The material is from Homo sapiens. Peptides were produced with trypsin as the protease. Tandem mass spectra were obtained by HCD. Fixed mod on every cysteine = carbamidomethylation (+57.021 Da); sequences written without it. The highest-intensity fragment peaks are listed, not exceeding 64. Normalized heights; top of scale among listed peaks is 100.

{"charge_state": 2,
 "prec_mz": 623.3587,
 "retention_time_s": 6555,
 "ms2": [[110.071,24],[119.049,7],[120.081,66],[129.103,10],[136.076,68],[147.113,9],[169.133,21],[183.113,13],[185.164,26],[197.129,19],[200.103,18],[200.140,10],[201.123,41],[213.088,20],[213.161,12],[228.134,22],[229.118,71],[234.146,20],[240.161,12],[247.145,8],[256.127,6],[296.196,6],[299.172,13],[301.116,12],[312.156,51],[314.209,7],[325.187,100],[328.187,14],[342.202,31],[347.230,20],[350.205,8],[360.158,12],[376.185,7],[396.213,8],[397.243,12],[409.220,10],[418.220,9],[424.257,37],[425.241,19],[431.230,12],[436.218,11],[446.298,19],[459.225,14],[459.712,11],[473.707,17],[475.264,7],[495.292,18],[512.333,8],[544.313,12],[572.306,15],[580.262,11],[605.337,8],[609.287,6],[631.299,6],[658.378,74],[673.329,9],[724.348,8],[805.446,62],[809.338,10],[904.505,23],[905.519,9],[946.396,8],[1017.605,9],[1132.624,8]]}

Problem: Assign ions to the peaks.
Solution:
  147.113 y1
  234.146 y2
  347.230 y3
  446.298 y4
  658.378 y6
  805.446 y7
  1017.605 y9
  1132.624 y10
  229.118 b2
  342.202 b3
  129.103 y1-H2O
  201.123 a2
  314.209 a3
  312.156 internal-PDV
  328.187 internal-DIV
  360.158 internal-FPD
  425.241 internal-PDVI
  459.225 internal-VFPD
  120.081 imm F

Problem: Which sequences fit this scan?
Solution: IDIVFPDVISK - 0.99